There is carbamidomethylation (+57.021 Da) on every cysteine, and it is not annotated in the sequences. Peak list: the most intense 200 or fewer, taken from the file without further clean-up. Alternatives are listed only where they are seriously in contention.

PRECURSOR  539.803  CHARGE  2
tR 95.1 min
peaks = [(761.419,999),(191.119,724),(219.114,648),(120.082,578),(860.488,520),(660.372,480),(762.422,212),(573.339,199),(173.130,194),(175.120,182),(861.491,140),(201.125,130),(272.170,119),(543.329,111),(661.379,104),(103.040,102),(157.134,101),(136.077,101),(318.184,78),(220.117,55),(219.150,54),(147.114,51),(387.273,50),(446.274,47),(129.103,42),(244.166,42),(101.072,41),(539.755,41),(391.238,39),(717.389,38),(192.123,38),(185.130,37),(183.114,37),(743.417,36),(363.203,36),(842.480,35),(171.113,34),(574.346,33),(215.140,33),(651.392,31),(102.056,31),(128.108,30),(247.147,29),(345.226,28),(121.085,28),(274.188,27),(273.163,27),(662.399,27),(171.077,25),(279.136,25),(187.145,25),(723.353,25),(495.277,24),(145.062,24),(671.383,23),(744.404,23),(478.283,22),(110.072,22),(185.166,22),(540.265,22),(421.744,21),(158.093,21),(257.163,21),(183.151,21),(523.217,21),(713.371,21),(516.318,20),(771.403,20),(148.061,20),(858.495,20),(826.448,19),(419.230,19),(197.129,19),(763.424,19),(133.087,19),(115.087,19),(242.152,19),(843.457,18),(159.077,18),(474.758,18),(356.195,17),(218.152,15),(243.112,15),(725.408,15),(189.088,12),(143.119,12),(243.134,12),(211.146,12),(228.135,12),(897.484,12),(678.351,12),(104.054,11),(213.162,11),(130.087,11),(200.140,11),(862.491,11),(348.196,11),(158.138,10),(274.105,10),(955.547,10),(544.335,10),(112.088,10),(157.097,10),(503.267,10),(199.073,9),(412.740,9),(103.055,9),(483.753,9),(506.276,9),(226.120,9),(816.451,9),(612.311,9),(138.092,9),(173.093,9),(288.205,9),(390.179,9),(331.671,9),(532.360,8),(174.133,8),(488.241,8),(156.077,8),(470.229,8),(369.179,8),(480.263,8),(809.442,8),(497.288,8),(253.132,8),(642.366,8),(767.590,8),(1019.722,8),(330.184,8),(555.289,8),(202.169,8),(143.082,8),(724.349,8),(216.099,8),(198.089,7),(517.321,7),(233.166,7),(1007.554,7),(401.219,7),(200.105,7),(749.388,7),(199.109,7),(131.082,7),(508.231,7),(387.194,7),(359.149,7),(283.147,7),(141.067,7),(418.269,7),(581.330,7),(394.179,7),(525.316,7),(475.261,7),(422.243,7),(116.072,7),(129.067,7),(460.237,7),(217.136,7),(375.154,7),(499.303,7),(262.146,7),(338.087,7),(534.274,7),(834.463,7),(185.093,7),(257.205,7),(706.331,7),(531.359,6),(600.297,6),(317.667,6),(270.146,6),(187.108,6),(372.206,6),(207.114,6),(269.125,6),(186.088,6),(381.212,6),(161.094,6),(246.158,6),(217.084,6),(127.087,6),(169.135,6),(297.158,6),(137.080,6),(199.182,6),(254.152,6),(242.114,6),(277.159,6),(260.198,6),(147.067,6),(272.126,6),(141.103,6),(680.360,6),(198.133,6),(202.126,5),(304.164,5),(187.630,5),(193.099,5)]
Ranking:
1. AFVTSGELVR, probability 99%
Mods: none; Elemental formula: C48H79N13O15; Calculated monoisotopic mass: 1077.5819 Da; Bonds covered: 9 of 9; Precursor neutral mass: 1077.591 Da; Residues whose order the peaks leave open: none
Fragment assignments:
y7: 761.419
a2: 191.119
b2: 219.114
immonium F: 120.082
y8: 860.488
y6: 660.372
y7 iso1: 762.422
y5: 573.339
int. VT-CO: 173.130
y1: 175.120
y8 iso1: 861.491
int. VT: 201.125
y6 iso1: 661.379
b3: 318.184
b2 iso1: 220.117
int. FV-CO: 219.150
y3: 387.273
a4: 391.238
a2 iso1: 192.123
int. VT-H2O: 183.114
y8-H2O: 842.480
y5 iso1: 574.346
int. EL-CO: 215.140
immonium E: 102.056
int. FV: 247.147
immonium F iso1: 121.085
y2: 274.188
int. TS-H2O: 171.077
y9-H2O(2+): 495.277
int. SG: 145.062
int. LV-CO: 185.166
y8-H2O(2+): 421.744
y1-NH3: 158.093
y2-NH3: 257.163
y4: 516.318
b4: 419.230
y7 iso2: 763.424
y8-NH3: 843.457
int. TS: 189.088
int. EL: 243.134
int. LV: 213.162
y8 iso2: 862.491
int. FVT: 348.196
int. SGE: 274.105
immonium R-NH3: 112.088
int. VT-CO iso1: 174.133
y6-H2O: 642.366
int. FVT-H2O: 330.184
y4 iso1: 517.321
y9: 1007.554
b4-H2O: 401.219
y8-H2O(2+) iso1: 422.243
int. TSGE: 375.154
y7-H2O(2+): 372.206
y7(2+): 381.212
int. TS-CO: 161.094
int. VT iso1: 202.126

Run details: The biological material was derived from Homo sapiens. Sample details: method: Q Exactive, LC-MS/MS. Tandem mass spectra were obtained by HCD.